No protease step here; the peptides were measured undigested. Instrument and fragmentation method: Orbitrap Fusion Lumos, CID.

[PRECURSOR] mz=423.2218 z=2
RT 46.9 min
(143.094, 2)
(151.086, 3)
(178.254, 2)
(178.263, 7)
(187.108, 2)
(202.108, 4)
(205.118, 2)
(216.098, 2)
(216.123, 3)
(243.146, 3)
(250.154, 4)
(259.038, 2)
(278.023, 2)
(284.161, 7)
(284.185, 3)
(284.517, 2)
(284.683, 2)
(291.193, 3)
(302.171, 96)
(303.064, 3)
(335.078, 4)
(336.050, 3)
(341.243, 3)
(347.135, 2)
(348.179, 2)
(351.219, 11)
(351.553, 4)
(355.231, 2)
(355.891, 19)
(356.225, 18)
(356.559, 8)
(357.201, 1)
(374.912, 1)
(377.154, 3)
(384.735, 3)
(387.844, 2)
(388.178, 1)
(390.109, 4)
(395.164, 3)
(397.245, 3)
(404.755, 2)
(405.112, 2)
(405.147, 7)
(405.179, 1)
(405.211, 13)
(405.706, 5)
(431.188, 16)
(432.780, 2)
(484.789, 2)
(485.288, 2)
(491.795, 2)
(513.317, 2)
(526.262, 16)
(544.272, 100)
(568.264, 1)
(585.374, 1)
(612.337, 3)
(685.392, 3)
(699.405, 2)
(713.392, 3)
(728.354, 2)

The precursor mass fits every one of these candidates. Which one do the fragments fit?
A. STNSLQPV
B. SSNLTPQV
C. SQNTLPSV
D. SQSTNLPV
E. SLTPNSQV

Pick C, SQNTLPSV. Compare the matched b and y ions: 1 for A, 1 for B, 6 for C, 2 for D and 3 for E.

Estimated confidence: very high
Peak annotations:
205.118  y2
302.171  y3
216.098  b2
431.188  b4
544.272  b5
728.354  b7
187.108  y2-H2O
284.161  y3-H2O
397.245  y4-H2O
612.337  y6-H2O
526.262  b5-H2O